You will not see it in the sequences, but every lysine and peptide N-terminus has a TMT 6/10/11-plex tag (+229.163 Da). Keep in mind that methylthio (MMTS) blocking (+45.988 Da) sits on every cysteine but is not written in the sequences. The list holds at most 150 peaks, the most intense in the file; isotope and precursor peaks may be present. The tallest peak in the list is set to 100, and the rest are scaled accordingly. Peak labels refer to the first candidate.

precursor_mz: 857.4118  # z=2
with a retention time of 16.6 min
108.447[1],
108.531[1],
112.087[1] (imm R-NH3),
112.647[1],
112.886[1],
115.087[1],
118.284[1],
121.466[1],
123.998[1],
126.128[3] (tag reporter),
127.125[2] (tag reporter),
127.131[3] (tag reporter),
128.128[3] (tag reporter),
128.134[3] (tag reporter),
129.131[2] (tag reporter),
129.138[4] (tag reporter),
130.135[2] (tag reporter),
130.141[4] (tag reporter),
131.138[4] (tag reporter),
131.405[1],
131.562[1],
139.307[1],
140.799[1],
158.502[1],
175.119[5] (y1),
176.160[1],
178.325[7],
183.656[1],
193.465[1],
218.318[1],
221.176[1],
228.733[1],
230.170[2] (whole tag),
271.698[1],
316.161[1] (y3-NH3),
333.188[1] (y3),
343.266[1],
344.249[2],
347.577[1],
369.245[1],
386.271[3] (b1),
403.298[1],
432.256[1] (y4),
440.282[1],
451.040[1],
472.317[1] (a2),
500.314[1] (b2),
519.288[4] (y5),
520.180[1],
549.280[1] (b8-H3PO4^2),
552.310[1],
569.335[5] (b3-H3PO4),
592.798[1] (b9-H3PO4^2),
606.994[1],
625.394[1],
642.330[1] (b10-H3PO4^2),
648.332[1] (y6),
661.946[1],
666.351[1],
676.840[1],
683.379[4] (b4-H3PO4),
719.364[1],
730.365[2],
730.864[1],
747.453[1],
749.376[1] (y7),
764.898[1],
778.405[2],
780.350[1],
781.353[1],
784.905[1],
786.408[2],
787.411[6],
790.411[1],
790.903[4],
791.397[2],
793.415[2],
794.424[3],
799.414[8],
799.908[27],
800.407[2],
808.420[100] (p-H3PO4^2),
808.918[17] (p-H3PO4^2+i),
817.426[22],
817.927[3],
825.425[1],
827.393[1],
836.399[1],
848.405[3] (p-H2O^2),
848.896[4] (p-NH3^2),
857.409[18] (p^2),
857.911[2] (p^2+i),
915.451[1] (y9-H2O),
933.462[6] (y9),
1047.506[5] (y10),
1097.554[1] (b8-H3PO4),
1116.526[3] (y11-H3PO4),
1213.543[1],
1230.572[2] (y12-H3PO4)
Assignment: RNS[Phospho]NPSTESVSAR
Probability: 0.99
Mods: phosphorylation on S3 | Chemical formula: C62[13C]4H114N22[15N]O28P | Error: +2.6 ppm | Explained intensity: 64% | Bond coverage: 10 of 12 | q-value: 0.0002 | From protein: Uncharacterized protein C4orf54 homolog (E0CYV9) | Order not fixed by the main ion series: P5-S6, S11-A12

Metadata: The sample originates from Mus musculus. Sample conditions: strain: C57BL/6J; material: quadriceps muscle; extract: TiO2 phosphopeptide enrichment (acetyl-lysine flow-through); sex: male; mixed groups: young, aged, aged + Corylin, pooled reference. Protease used: trypsin. The instrument in this experiment was Orbitrap Fusion Lumos.